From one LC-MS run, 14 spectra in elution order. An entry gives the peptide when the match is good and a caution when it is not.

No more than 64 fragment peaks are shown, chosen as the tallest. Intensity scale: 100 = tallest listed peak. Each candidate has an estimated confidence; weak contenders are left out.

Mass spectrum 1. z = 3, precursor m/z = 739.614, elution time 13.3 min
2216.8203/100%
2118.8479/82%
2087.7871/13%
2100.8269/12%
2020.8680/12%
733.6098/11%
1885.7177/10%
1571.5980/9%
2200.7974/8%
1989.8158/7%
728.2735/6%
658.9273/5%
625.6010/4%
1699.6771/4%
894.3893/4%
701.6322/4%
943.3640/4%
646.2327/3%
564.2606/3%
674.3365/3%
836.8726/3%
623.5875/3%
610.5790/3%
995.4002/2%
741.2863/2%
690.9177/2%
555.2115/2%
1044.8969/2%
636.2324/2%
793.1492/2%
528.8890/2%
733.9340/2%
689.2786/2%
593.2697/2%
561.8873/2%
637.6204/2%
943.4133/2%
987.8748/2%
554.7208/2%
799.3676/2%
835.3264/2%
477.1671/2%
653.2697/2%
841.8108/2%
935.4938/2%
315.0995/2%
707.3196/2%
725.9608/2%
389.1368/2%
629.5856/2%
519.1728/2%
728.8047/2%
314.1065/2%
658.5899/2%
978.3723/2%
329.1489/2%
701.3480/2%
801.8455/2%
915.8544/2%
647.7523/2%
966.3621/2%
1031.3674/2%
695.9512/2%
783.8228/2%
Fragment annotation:
554.7208 → y8++
647.7523 → y10++ +GE
1571.5980 → y12 +NY
1699.6771 → y13 +Q
1885.7177 → y15 +GE
943.3640 → y15++
2087.7871 → y17 +DS
389.1368 → b4
646.2327 → b6 +EQ
741.2863 → b13++
841.8108 → y13-NH3++
894.3893 → y15-H3PO4++
978.3723 → y16-NH3++
1989.8158 → y17-H3PO4
995.4002 → y17-H3PO4++
733.6098 → prec-H2O+++
733.9340 → prec-NH3+++
2216.8203 → prec
Rank 1: [Acetyl]-SDSGEQNYGERESRS[Phospho]AS[Phospho]R
Confidence: doubtful
Lower-ranked matches: [Acetyl]-SDSGEQNYGERES[Phospho]RS[Phospho]ASR - doubtful; [Acetyl]-SDSGEQNYGERES[Phospho]RSAS[Phospho]R - doubtful

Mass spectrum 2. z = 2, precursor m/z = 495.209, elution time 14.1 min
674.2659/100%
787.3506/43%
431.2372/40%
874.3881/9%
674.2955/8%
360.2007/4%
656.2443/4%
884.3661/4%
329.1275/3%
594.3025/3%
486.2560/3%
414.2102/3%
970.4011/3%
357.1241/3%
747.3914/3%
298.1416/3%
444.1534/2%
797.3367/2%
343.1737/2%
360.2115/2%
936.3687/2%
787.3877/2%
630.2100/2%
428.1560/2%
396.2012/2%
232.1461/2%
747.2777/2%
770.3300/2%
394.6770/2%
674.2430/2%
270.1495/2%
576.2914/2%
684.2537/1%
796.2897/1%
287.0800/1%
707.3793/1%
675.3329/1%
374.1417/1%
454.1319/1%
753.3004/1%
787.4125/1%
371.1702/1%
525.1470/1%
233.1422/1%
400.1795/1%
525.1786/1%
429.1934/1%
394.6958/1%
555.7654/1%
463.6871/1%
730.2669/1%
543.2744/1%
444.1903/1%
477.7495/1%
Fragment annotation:
360.2007 → y3 +QGR
431.2372 → y4 +A
674.2659 → y5 +Y[Phospho]
787.3506 → y6 +L
874.3881 → y7 +S
630.2100 → b5
343.1737 → y3-NH3
414.2102 → y4-NH3
329.1275 → y5-NH3++
770.3300 → y6-NH3
298.1416 → b3-H2O
357.1241 → int. LY[Phospho]
428.1560 → int. LY[Phospho]A
444.1534 → int. SLY[Phospho]
Rank 1: DSLY[Phospho]AQGR
Confidence: confident
Chemical formula: C38H61N12O17P
Calculated monoisotopic mass: 988.4015 Da
Backbone bonds with an ion: 5 of 7
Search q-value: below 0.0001

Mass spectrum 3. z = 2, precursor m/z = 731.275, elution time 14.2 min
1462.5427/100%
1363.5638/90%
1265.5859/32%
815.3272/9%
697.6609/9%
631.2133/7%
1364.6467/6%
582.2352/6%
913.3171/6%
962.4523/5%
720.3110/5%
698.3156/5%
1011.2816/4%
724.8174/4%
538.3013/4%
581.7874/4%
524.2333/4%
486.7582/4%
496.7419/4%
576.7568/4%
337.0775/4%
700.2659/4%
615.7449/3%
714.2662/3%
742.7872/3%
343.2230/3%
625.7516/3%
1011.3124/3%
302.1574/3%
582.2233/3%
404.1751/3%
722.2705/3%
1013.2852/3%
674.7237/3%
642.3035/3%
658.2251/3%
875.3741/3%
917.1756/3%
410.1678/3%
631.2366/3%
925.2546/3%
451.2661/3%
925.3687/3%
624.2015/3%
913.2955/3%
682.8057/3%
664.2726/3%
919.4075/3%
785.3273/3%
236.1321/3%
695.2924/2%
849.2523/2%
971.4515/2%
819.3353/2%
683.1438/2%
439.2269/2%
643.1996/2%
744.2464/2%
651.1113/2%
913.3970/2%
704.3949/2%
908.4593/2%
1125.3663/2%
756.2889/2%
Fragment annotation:
643.1996 → y5
1011.2816 → y9
631.2133 → y11++ +HL
674.7237 → y12++ +S
451.2661 → b4
538.3013 → b5 +S
819.3353 → b8 +GS[Phospho]G
410.1678 → b8++
913.2955 → y9-H3PO4
582.2233 → y11-H3PO4++
625.7516 → y12-H3PO4++
722.2705 → prec-H2O++
Rank 1: ISHLSGS[Phospho]GS[Phospho]GDER
Confidence: tentative
Lower-ranked matches: ISHLS[Phospho]GSGS[Phospho]GDER - tentative

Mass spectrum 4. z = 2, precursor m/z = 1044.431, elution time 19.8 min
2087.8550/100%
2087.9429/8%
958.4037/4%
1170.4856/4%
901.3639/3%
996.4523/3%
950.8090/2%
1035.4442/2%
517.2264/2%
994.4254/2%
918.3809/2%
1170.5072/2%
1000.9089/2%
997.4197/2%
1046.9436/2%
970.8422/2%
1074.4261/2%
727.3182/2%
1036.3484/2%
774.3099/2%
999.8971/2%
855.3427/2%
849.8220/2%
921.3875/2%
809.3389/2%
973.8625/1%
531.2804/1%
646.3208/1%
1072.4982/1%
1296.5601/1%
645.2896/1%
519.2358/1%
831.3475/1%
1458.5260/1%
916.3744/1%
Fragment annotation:
1170.4856 → y10
1000.9089 → y19++
517.2264 → b6
645.2896 → b7 +Q
831.3475 → b9 +EG
918.3809 → b10 +S
1072.4982 → y10-H3PO4
901.3639 → b10-NH3
997.4197 → b11-H2O
2087.8550 → prec
Rank 1: SSPASSQEGSPSGDQQFS[Phospho]PK
Confidence: leaning
Lower-ranked matches: SSPASSQEGSPS[Phospho]GDQQFSPK - doubtful

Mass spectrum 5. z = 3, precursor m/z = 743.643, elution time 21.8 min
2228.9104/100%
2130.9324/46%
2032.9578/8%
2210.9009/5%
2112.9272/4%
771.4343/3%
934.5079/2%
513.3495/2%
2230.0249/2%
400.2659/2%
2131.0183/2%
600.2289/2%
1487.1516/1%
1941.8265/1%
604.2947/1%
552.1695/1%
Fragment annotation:
400.2659 → y3 +PKR
513.3495 → y4 +I
771.4343 → y6 +EE
604.2947 → y10++
552.1695 → b5-H3PO4
2228.9104 → prec
Rank 1: T[Phospho]AS[Phospho]ETRSEGSEYEEIPKR
Confidence: doubtful
Lower-ranked matches: T[Phospho]ASET[Phospho]RSEGSEYEEIPKR - doubtful; TAS[Phospho]ET[Phospho]RSEGSEYEEIPKR - doubtful; T[Phospho]ASETRS[Phospho]EGSEYEEIPKR - doubtful

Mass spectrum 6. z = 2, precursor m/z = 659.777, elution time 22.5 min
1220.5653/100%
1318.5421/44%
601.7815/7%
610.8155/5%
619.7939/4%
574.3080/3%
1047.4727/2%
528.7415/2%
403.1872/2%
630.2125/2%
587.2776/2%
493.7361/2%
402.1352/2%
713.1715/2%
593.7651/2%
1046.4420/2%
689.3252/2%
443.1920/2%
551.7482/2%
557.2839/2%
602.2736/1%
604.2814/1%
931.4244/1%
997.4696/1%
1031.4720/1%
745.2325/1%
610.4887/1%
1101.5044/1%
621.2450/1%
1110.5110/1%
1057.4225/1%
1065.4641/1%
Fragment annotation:
574.3080 → y4
689.3252 → y5 +D
630.2125 → b5
745.2325 → b6 +D
557.2839 → y4-NH3
493.7361 → y8-H3PO4++
931.4244 → b8-H3PO4
1046.4420 → b9-H3PO4
1318.5421 → prec
Rank 1: FSLS[Phospho]DDQRDR
Confidence: fairly confident
Chemical formula: C50H80N17O23P
Calculated monoisotopic mass: 1317.5351 Da
Backbone bonds with an ion: 2 of 9

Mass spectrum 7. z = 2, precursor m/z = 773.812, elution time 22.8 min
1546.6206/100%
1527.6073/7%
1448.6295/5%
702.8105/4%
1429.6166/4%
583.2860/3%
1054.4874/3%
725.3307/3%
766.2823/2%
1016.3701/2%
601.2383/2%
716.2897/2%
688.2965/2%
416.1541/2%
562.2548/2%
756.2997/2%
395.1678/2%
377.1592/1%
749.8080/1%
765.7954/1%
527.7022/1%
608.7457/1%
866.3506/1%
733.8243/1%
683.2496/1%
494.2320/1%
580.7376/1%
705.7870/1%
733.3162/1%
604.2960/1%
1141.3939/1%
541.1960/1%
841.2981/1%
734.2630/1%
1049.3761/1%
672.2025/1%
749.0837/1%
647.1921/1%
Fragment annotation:
583.2860 → y4
1054.4874 → y9
562.2548 → y10-H3PO4++
395.1678 → b4-H3PO4
866.3506 → b9-H3PO4
1546.6206 → prec
Rank 1: HSTS[Phospho]PASSEYSWK
Confidence: fairly confident
Chemical formula: C64H92N17O26P
Calculated monoisotopic mass: 1545.6137 Da
Backbone bonds with an ion: 2 of 12

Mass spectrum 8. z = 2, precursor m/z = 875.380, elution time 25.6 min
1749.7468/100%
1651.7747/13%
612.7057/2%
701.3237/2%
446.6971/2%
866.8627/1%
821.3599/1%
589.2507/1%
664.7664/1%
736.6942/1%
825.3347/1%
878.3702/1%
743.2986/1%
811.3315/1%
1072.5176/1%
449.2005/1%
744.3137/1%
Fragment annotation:
811.3315 → y13++
878.3702 → b7
866.8627 → prec-NH3++
1749.7468 → prec
Rank 1: KLNS[Phospho]PEETAFQT[Phospho]PK
Confidence: tentative
Lower-ranked matches: KLNS[Phospho]PEET[Phospho]AFQTPK - doubtful

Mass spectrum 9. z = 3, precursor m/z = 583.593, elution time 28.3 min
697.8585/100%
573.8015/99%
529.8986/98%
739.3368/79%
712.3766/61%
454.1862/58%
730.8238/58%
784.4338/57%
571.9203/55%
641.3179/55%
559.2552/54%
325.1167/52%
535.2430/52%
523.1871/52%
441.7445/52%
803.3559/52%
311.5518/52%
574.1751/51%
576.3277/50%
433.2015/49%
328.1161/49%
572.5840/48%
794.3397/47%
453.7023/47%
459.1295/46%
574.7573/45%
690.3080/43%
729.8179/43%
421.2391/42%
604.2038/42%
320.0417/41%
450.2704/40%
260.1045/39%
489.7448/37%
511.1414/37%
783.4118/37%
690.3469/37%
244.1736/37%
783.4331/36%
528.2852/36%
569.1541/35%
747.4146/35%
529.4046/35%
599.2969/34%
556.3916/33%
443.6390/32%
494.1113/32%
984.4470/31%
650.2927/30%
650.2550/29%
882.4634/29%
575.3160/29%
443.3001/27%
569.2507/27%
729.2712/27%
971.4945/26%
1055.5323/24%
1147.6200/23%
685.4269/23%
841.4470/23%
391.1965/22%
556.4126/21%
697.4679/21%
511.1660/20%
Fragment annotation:
391.1965 → y3 +SER
575.3160 → y5 +AI
712.3766 → y6 +H
783.4118 → y7 +A
441.7445 → y8++ +V
573.8015 → y10++ +YT
794.3397 → y13-NH3++
Rank 1: GSQSY[Phospho]YTVAHAISER
Confidence: tentative
Lower-ranked matches: GSQS[Phospho]YYTVAHAISER - doubtful; GSQSYY[Phospho]TVAHAISER - doubtful; GS[Phospho]QSYYTVAHAISER - doubtful

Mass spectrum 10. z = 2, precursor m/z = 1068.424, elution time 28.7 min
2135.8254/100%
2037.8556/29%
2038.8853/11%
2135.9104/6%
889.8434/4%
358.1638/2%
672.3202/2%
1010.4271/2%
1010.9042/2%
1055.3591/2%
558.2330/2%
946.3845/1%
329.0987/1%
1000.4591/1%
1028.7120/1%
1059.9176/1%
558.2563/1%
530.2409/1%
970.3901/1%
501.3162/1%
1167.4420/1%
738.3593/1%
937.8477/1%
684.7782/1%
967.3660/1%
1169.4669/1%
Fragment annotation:
1169.4669 → y10
889.8434 → y15++
946.3845 → y16++ +L
1010.9042 → y17++ +E
358.1638 → b3 +DEL
558.2330 → b5 +AE
967.3660 → b8 +LS[Phospho]E
1167.4420 → b10 +AE
1000.4591 → y9-H3PO4
937.8477 → b16-H2O++
1059.9176 → prec-NH3++
2135.8254 → prec
Rank 1: DELAELS[Phospho]EAES[Phospho]EGDEKPK
Confidence: fairly confident
Chemical formula: C81H132N20O43P2
Calculated monoisotopic mass: 2134.8232 Da
Backbone bonds with an ion: 6 of 17
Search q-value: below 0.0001

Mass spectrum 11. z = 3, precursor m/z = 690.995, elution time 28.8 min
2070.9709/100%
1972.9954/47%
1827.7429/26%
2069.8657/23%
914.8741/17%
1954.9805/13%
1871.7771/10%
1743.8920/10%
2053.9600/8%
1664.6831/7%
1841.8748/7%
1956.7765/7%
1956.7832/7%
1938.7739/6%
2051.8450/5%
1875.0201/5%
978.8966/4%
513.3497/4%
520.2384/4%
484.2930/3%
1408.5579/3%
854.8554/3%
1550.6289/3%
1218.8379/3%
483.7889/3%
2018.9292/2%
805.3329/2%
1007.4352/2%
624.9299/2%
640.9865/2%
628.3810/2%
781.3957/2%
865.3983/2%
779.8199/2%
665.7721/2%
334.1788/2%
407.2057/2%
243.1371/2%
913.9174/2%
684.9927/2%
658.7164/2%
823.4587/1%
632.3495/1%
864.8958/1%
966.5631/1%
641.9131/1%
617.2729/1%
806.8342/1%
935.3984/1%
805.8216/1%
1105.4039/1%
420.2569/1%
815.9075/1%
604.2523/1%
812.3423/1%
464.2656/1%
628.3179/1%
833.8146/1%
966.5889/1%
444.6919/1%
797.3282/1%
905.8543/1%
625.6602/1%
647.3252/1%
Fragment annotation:
513.3497 → y4
628.3810 → y5 +D
966.5631 → y8 +PQL
483.7889 → y8++
781.3957 → y13++
864.8958 → y14++ +S[Phospho]
1841.8748 → y15 +L
1105.4039 → b9
665.7721 → b11++ +PQ
779.8199 → b13++ +LD
815.9075 → y14-H3PO4++
1743.8920 → y15-H3PO4
1007.4352 → b9-H3PO4
684.9927 → prec-H2O+++
2070.9709 → prec
484.2930 → y8++ M+1
865.3983 → y14++ M+1
Rank 1: TQLS[Phospho]QGRSS[Phospho]PQLDPLRK
Confidence: leaning
Lower-ranked matches: TQLS[Phospho]QGRS[Phospho]SPQLDPLRK - doubtful

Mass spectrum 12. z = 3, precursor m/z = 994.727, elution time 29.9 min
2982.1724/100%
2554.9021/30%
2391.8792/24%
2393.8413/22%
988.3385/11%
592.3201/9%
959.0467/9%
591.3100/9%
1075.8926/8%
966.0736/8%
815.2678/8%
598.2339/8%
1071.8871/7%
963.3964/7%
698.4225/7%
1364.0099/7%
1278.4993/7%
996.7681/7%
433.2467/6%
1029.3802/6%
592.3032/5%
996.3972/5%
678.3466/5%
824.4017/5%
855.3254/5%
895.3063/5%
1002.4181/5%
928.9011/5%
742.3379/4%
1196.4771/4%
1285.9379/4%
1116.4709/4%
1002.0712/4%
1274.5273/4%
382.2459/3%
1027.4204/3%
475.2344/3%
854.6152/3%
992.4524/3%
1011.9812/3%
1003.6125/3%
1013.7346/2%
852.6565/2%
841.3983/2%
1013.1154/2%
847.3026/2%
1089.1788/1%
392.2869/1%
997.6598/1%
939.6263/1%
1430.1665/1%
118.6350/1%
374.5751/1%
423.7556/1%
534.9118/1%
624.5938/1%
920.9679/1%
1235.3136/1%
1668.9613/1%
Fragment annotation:
2391.8792 → y20
2554.9021 → y21 +Y
591.3100 → b6
678.3466 → b7 +S
841.3983 → b8 +Y
1274.5273 → b12
1278.4993 → y22-H3PO4++
Rank 1: SAVAVYSYSC[Carbamidomethyl]EGPEEESEDDS[Phospho]HLEGR
Confidence: tentative
Lower-ranked matches: SAVAVYSYSC[Carbamidomethyl]EGPEEES[Phospho]EDDSHLEGR - doubtful

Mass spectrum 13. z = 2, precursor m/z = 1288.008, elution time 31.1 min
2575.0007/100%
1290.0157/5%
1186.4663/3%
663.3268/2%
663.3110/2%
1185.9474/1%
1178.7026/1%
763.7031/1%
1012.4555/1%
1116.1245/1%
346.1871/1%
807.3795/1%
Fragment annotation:
346.1871 → y4
663.3268 → y7 +PGY
807.3795 → y9 +GS
1185.9474 → y26++
2575.0007 → prec
Rank 1: GFGDGY[Phospho]NGYGGGPGGGNFGGSPGYGGGR
Confidence: doubtful
Lower-ranked matches: GFGDGYNGY[Phospho]GGGPGGGNFGGSPGYGGGR - doubtful

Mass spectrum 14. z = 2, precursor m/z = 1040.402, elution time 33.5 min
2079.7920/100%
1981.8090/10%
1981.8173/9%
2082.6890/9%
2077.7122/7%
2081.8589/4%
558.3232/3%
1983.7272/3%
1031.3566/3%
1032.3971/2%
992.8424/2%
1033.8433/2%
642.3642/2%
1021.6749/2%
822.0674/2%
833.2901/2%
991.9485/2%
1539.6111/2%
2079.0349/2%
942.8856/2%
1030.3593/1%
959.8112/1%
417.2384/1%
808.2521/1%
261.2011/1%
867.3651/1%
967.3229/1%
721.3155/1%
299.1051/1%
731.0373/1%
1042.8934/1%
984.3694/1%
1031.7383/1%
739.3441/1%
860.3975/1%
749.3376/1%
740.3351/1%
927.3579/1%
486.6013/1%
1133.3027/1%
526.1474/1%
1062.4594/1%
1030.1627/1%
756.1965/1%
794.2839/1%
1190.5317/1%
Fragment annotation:
558.3232 → y5
739.3441 → y6 +T[Phospho]
526.1474 → b4
756.1965 → b6 +DD
721.3155 → y6-H2O
927.3579 → y17-H3PO4++
2079.7920 → prec
Rank 1: KDDS[Phospho]DDDGGGWIT[Phospho]PSNIK
Confidence: fairly confident
Chemical formula: C80H124N22O39P2
Calculated monoisotopic mass: 2078.7871 Da
Backbone bonds with an ion: 4 of 17
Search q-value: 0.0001

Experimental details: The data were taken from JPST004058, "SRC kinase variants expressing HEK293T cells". In terms of species, the sample is from Homo sapiens. The sample: strain: HEK293T; material: cell lysate; extract: TiO2 phosphopeptide enrichment. The digest was prepared with trypsin.